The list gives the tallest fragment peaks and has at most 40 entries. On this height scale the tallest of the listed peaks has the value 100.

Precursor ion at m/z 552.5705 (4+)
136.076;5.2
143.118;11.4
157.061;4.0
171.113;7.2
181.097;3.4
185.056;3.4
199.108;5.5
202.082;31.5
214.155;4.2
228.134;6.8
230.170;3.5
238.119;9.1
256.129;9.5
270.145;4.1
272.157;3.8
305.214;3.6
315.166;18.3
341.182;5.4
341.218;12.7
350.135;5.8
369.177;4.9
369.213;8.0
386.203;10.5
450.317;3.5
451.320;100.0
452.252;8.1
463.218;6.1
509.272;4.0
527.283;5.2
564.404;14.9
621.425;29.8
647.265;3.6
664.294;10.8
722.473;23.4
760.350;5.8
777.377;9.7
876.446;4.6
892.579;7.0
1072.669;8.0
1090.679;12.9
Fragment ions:
451.320  y1
564.404  y2
621.425  y3
722.473  y4
892.579  y6
1090.679  y8
202.082  b2
315.166  b3
386.203  b4
664.294  b6
777.377  b7
876.446  b8
1072.669  y8-H2O
185.056  b2-NH3
369.177  b4-NH3
647.265  b6-NH3
760.350  b7-NH3
143.118  internal GL-CO
171.113  internal GL
181.097  internal PT-H2O
199.108  internal PT
228.134  internal NL
238.119  internal PTG-H2O
256.129  internal PTG
341.218  internal IVQ
350.135  internal AYD
369.213  internal LPTG
463.218  internal LAYD
527.283  internal PTGLTG
136.076  imm Y
305.214  whole tag
Match: SNLAYDIVQLPTGLTGIK(+304.21) (0.99)
Mods: a TMTpro tag on K18; Elemental formula: C94[13C]7H168N22[15N]2O30; Precursor mass error: -0.2 ppm; Share of listed intensity explained: 91%; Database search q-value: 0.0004; Protein match: Heat shock 70 kDa protein 4 (Hspa4, O88600); Location: 85-102; Measured neutral mass: 2206.253 Da

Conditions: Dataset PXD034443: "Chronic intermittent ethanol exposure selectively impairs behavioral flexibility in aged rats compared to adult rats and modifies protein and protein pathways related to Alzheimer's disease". The analysed material came from Rattus norvegicus. Sample details: material: hippocampus; time: young adult (8 weeks old at start); tmt mix: ethanol gavage and water gavage rats; fraction: 8. Proteins were cut into peptides with trypsin. Mass spectrometer: Q Exactive HF.